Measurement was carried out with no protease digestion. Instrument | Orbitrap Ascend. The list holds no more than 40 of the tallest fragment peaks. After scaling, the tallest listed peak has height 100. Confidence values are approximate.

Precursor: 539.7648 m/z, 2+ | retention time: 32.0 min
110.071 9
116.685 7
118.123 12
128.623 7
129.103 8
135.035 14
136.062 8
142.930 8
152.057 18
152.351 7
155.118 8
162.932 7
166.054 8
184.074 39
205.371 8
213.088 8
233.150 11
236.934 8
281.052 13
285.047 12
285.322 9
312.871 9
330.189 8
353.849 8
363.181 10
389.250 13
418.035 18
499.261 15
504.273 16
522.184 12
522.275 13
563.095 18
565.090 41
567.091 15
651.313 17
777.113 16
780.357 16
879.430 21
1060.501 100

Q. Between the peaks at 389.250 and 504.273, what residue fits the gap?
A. Observed difference: 115.023. Matching residue: aspartate (D). Residue mass: 115.027.

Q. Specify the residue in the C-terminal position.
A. L/I, leucine or isoleucine.

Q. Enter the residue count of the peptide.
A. The peptide is 9 residues long.

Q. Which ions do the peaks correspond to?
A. y2 at 233.150; y3 at 389.250; y4 at 504.273; y5 at 651.313; y6 at 780.357; y7 at 879.430

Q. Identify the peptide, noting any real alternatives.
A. QAVEM[Oxidation]DRTL (98%)

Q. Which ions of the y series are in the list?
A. y2, y3, y4, y5, y6 and y7.

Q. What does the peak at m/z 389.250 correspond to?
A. Ion: y3. m/z: 389.250. Corresponds to the last 3 residues (RTL), charge 1+.